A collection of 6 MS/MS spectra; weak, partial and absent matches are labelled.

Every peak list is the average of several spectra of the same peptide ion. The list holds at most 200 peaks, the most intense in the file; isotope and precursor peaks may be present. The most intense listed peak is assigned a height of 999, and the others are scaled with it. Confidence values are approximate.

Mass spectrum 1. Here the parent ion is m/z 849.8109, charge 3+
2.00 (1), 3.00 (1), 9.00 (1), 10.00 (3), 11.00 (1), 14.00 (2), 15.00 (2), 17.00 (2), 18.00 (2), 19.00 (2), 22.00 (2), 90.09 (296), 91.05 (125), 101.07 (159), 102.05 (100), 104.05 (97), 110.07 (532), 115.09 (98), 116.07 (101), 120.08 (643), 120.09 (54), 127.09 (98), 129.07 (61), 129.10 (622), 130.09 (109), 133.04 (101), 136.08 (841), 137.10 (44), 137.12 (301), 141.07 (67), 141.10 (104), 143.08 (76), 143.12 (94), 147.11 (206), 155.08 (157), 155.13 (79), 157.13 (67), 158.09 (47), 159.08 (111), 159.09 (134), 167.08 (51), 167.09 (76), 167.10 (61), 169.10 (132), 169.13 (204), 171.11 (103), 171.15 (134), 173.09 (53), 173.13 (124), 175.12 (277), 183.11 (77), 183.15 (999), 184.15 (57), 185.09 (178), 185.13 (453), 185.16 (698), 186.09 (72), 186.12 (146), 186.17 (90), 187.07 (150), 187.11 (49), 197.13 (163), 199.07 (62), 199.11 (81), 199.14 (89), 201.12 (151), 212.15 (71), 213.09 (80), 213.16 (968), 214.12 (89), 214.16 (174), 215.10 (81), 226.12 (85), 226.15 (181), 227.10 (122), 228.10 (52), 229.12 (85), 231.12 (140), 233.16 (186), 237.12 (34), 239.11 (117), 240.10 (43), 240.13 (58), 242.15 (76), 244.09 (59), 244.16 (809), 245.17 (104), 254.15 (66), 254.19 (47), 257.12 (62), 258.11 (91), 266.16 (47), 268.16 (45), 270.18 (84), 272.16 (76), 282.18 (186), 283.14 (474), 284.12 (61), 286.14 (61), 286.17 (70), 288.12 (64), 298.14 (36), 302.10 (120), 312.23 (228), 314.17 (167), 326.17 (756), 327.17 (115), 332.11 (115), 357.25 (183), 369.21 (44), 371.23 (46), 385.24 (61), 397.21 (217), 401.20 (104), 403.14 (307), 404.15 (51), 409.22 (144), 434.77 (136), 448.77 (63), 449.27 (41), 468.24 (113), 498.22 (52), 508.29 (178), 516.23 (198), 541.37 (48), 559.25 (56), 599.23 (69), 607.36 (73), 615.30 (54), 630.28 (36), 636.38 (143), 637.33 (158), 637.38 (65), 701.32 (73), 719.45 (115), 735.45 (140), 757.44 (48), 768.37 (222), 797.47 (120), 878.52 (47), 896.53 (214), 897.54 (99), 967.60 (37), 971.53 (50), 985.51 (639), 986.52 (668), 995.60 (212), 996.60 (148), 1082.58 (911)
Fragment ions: {"147.11": "y1", "244.16": "y2", "357.25": "y3", "541.37": "y5", "757.44": "y7", "971.53": "y9", "797.47": "b7", "896.53": "b8", "448.77": "b8(2+)", "995.60": "b9", "129.10": "y1-H2O", "130.09": "y1-NH3", "226.15": "y2-H2O", "186.12": "b3-H2O(2+)", "878.52": "b8-H2O", "233.16": "a2", "967.60": "a9", "110.07": "Imm-H", "120.08": "Imm-F", "245.17": "y2 13C", "449.27": "b8(2+) 13C", "897.54": "b8 13C", "996.60": "b9 13C"}
Proposed sequence: FIKHTGLVVPLDAANVDTDAIIPK (0.90)

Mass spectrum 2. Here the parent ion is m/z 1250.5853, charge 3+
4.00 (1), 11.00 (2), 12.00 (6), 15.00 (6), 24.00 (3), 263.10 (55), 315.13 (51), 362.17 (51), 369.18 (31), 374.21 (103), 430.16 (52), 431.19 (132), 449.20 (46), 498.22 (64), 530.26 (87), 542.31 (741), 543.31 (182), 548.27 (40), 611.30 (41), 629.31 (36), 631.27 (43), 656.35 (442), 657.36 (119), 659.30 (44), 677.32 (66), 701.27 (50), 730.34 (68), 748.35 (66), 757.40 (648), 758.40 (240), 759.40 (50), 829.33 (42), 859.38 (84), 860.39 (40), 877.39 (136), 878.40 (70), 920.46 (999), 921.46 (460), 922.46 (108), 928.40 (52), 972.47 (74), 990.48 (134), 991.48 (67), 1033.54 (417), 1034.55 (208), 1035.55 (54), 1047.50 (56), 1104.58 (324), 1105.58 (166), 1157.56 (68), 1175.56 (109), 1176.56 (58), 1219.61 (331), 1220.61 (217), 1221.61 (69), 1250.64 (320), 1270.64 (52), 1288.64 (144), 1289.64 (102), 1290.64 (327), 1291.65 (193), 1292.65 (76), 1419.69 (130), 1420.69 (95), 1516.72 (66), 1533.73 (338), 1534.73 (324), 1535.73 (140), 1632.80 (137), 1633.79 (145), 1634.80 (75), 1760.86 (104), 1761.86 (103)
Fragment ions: {"374.21": "y3", "542.31": "y5", "656.35": "y6", "757.40": "y7", "920.46": "y8", "1033.54": "y9", "1104.58": "y10", "1219.61": "y11", "1290.64": "y12", "1419.69": "y13", "1533.73": "y14", "1632.80": "y15", "1760.86": "y16", "263.10": "b2", "362.17": "b3", "449.20": "b4", "548.27": "b5", "677.32": "b6", "748.35": "b7", "877.39": "b8", "990.48": "b9", "1047.50": "b10", "1175.56": "b11", "1288.64": "b12", "431.19": "b4-H2O", "530.26": "b5-H2O", "659.30": "b6-H2O", "730.34": "b7-H2O", "859.38": "b8-H2O", "972.47": "b9-H2O", "1270.64": "b12-H2O", "315.13": "internal-NEA", "430.16": "internal-NEAD", "543.31": "y5 13C", "657.36": "y6 13C", "758.40": "y7 13C", "759.40": "y7 13C2", "860.39": "b8-H2O 13C", "878.40": "b8 13C", "921.46": "y8 13C", "922.46": "y8 13C2", "991.48": "b9 13C", "1034.55": "y9 13C", "1035.55": "y9 13C2", "1105.58": "y10 13C", "1176.56": "b11 13C", "1220.61": "y11 13C", "1221.61": "y11 13C2", "1289.64": "b12 13C", "1291.65": "y12 13C", "1292.65": "y12 13C2", "1420.69": "y13 13C", "1534.73": "y14 13C", "1535.73": "y14 13C2", "1633.79": "y15 13C", "1634.80": "y15 13C2", "1761.86": "y16 13C"}
Proposed sequence: FDVSVEAELGQLGGQ(deam)EDDVQVNEADALYTNPAQAR (0.75); or FDVSVEAELGQLGGQEDDVQ(deam)VNEADALYTNPAQAR (0.15); or FDVSVEAELGQLGGQEDDVQVN(deam)EADALYTNPAQAR (0.05)

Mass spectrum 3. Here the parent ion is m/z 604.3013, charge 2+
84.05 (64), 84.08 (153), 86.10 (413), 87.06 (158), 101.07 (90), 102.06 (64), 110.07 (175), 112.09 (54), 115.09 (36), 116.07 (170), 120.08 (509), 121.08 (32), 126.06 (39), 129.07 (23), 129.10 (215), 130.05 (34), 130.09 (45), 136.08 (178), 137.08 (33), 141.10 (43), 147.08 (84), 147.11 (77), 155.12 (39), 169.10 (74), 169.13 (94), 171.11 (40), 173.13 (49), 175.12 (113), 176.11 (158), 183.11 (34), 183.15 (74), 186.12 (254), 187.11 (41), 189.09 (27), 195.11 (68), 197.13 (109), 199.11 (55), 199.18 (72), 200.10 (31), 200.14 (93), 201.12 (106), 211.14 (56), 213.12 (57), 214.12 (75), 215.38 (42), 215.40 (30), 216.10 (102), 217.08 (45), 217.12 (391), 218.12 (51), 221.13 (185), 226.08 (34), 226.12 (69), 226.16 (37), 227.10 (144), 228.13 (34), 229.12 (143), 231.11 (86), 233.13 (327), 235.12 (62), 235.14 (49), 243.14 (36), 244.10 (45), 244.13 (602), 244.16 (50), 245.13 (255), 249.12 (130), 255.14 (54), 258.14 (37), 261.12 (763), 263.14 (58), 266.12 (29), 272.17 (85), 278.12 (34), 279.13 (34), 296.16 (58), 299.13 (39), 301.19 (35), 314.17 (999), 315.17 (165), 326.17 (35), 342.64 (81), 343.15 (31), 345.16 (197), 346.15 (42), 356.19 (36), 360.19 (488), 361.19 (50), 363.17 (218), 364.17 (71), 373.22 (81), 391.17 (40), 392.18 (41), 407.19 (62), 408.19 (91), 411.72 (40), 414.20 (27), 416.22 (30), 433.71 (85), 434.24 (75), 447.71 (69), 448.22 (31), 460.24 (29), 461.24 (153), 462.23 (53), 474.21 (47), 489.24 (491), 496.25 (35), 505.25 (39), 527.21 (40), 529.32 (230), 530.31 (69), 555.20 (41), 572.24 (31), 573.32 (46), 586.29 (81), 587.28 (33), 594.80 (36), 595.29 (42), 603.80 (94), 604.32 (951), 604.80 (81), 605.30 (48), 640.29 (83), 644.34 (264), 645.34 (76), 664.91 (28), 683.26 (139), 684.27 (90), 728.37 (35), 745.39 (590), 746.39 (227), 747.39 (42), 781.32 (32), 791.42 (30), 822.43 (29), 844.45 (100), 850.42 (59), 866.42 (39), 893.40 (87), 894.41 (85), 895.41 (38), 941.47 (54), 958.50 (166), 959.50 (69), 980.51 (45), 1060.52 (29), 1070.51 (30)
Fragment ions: {"175.12": "y1", "272.17": "y2", "373.22": "y3", "644.34": "y6", "745.39": "y7", "844.45": "y8", "1060.52": "y10", "249.12": "b2", "255.14": "y2-NH3", "941.47": "y9-H2O", "231.11": "b2-H2O", "221.13": "a2", "112.09": "Imm-R-NH3", "120.08": "Imm-F", "121.08": "Imm-F 13C", "645.34": "y6 13C", "746.39": "y7 13C", "747.39": "y7 13C2"}
Proposed sequence: FTN(deam)VTN(deam)GVTPR (0.99)

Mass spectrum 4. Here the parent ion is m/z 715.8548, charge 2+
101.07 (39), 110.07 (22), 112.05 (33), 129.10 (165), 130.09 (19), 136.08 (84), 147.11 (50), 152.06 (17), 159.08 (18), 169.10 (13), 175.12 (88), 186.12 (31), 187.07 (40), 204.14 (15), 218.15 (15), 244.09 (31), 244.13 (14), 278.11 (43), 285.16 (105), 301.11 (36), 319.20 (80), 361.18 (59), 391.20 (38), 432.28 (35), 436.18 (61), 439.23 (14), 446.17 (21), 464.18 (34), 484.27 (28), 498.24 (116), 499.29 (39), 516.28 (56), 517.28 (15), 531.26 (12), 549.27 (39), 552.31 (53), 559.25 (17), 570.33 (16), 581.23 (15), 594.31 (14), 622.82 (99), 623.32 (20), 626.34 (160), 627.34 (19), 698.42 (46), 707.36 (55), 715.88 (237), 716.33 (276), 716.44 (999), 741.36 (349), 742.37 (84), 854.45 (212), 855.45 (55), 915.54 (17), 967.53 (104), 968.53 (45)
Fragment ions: {"175.12": "y1", "361.18": "y3", "498.24": "y4", "626.34": "y5", "741.36": "y6", "854.45": "y7", "967.53": "y8", "484.27": "y8(2+)", "594.31": "y10(2+)", "622.82": "y11(2+)", "187.07": "b2", "244.09": "b3", "301.11": "b4", "464.18": "b5", "446.17": "b5-H2O", "559.25": "b6-H2O", "159.08": "a2", "436.18": "a5", "244.13": "internal-N(deam)K", "278.11": "internal-GGY", "391.20": "internal-GGYL", "110.07": "Imm-H", "136.08": "Imm-Y", "623.32": "y11(2+) 13C", "627.34": "y5 13C", "742.37": "y6 13C", "855.45": "y7 13C", "968.53": "y8 13C"}
Proposed sequence: GEGGYLLN(deam)KHGER (0.99)

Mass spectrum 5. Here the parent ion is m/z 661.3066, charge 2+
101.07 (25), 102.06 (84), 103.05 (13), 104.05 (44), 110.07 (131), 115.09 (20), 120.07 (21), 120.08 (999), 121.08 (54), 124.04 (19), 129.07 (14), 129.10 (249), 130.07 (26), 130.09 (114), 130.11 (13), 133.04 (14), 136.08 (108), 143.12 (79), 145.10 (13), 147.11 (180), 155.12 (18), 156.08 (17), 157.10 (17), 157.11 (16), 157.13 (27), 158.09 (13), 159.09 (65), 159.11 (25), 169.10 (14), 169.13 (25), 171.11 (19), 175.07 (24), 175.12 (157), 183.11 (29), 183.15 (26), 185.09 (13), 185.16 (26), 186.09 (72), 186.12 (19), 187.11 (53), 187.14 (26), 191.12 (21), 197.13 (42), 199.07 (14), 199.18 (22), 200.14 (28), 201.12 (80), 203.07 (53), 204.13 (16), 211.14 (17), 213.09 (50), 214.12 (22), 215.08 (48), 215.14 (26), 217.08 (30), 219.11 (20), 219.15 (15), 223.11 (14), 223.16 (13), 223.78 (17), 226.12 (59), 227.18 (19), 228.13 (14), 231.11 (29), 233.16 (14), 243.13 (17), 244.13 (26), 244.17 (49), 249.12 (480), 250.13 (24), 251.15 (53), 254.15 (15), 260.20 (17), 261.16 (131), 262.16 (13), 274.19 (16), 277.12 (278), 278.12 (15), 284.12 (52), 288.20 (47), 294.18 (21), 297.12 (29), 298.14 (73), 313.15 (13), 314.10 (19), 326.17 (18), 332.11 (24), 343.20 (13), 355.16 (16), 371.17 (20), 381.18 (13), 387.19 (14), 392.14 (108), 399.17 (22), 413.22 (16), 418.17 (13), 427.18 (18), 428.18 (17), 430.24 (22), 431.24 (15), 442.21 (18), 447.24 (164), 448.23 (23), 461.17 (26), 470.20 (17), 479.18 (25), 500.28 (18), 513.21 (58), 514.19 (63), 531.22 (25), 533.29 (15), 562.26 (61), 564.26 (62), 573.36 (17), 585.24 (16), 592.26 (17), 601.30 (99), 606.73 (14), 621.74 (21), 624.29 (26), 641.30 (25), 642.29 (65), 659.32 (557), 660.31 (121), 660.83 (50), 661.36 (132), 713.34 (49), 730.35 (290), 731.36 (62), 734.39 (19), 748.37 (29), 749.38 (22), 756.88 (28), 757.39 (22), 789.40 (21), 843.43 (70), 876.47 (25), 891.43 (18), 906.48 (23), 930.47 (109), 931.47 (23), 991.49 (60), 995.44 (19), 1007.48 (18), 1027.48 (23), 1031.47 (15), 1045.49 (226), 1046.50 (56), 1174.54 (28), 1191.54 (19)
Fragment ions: {"147.11": "y1", "261.16": "y2", "447.24": "y3", "562.26": "y4", "659.32": "y5", "730.35": "y6", "843.43": "y7", "930.47": "y8", "1045.49": "y9", "1174.54": "y10", "277.12": "b2", "392.14": "b3", "479.18": "b4", "592.26": "b5", "129.10": "y1-H2O", "130.09": "y1-NH3", "244.13": "y2-NH3", "641.30": "y5-H2O", "642.29": "y5-NH3", "413.22": "y7-H2O(2+)", "1027.48": "y9-H2O", "461.17": "b4-H2O", "249.12": "a2", "564.26": "a5", "169.10": "internal-AP", "175.07": "internal-DS-CO", "183.11": "internal-SL-H2O", "185.09": "internal-PD-CO", "201.12": "internal-SL", "203.07": "internal-DS", "213.09": "internal-PD", "284.12": "internal-APD", "314.10": "internal-EDS-H2O", "332.11": "internal-EDS", "387.19": "internal-DSLA", "399.17": "internal-PDW", "470.20": "internal-APDW", "513.21": "internal-PDWN", "102.06": "Imm-E", "120.08": "Imm-F", "159.09": "Imm-W", "121.08": "Imm-F 13C", "130.11": "y1-H2O 13C", "250.13": "a2 13C", "262.16": "y2 13C", "278.12": "b2 13C", "660.31": "y5 13C", "731.36": "y6 13C", "931.47": "y8 13C", "1046.50": "y9 13C"}
Proposed sequence: FEDSLAPDWNK (0.99)

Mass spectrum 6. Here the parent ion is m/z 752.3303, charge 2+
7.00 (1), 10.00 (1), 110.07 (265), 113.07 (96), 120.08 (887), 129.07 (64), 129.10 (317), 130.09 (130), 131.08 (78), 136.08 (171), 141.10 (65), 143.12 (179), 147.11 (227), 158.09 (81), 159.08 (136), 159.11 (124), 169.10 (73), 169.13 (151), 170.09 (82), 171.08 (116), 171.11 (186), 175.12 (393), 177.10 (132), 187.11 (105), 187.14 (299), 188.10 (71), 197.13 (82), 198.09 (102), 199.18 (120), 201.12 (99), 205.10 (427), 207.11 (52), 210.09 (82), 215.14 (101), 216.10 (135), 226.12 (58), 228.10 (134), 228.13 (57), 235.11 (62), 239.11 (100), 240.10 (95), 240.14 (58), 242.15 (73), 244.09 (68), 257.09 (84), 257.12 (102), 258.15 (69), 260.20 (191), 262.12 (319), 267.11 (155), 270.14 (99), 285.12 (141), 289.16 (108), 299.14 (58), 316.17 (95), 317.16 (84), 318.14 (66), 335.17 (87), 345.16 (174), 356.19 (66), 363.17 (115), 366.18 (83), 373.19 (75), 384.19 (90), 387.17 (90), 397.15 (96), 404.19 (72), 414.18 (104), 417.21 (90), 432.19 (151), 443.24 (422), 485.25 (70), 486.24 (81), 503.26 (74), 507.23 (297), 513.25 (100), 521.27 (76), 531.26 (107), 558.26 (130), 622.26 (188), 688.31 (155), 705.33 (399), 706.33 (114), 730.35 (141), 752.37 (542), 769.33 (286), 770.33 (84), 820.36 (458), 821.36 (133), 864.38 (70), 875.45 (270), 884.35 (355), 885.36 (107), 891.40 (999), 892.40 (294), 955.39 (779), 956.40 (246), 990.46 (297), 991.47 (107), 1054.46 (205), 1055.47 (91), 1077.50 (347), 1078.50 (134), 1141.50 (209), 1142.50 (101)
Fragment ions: {"175.12": "y1", "289.16": "y2", "507.23": "y4", "622.26": "y5", "769.33": "y6", "884.35": "y7", "955.39": "y8", "1054.46": "y9", "1141.50": "y10", "205.10": "b2", "262.12": "b3", "363.17": "b4", "158.09": "y1-NH3", "443.24": "y4-CH4SO", "558.26": "y5-CH4SO", "705.33": "y6-CH4SO", "820.36": "y7-CH4SO", "891.40": "y8-CH4SO", "990.46": "y9-CH4SO", "1077.50": "y10-CH4SO", "345.16": "b4-H2O", "432.19": "b5-H2O", "531.26": "b6-H2O", "177.10": "a2", "335.17": "a4", "198.09": "internal-GGT-H2O", "216.10": "internal-GGT", "240.14": "internal-SVA-H2O", "258.15": "internal-SVA", "120.08": "Imm-F", "706.33": "y6-CH4SO 13C", "770.33": "y6 13C", "821.36": "y7-CH4SO 13C", "885.36": "y7 13C", "892.40": "y8-CH4SO 13C", "956.40": "y8 13C", "991.47": "y9-CH4SO 13C", "1055.47": "y9 13C", "1078.50": "y10-CH4SO 13C", "1142.50": "y10 13C"}
Proposed sequence: FGGTSVADFDAM(ox)NR (0.99)

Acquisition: Sample: Escherichia coli. The technique used to fragment the peptides was HCD.